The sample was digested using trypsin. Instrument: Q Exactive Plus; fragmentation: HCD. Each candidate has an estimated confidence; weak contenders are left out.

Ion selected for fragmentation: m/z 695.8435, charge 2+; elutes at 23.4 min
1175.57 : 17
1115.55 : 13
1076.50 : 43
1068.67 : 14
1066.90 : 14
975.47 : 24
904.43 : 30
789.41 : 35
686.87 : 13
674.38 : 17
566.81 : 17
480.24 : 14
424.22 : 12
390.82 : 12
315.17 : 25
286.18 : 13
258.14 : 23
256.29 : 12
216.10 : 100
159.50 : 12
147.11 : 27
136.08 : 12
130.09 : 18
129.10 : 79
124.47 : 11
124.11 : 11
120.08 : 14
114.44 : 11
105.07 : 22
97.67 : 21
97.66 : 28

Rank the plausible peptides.
1. SQVTADDLEREK (confident, 99%)

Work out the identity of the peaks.
mz,ion
216.10,b2
129.10,y1-H2O
1076.50,y9
789.41,y6
904.43,y7
147.11,y1
315.17,b3
975.47,y8
258.14,y2-H2O
130.09,y1-NH3
674.38,y5
1115.55,b10

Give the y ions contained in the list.
y1, y5, y6, y7, y8 and y9.

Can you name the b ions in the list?
b2, b3 and b10.

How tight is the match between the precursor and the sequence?
Using the theoretical m/z of 695.8441, one obtains an error of -0.8 ppm.